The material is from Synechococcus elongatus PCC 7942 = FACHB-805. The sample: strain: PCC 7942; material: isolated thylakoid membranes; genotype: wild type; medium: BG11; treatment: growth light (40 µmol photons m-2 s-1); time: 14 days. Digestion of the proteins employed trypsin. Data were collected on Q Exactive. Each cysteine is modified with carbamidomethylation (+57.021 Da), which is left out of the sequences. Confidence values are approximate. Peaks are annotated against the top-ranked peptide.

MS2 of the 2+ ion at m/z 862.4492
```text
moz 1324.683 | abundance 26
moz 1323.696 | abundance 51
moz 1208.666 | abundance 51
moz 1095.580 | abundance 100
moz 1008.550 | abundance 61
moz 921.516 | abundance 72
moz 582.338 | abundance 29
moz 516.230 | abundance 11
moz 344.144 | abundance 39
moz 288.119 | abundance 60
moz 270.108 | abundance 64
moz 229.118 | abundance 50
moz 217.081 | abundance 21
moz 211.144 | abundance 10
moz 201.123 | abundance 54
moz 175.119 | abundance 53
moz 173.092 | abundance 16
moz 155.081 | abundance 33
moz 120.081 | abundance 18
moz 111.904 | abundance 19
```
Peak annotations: 1095.580 is y9; 921.516 is y7; 270.108 is b3-18; 1008.550 is y8; 288.119 is b3; 201.123 is int(LS); 175.119 is y1; 1208.666 is y10; 1323.696 is y11; 229.118 is int(DL); 344.144 is int(DLD); 155.081 is b2-18; 582.338 is y4; 217.081 is int(TD); 120.081 is imm(F); 173.092 is b2; 516.230 is b5; 211.144 is int(PL)
What it could be: {"ATDLDLSSPLEFFLR": "near certain"}
PTMs: none; Formula: C79H122N18O25; Theoretical neutral mass: 1722.8829 Da; Precursor error: +0.6 ppm; Explained intensity: 95%; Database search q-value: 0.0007; Specificity: one end was not made by the enzyme; Order not shown by the fragments: A1-T2, P9-E11, F12-L14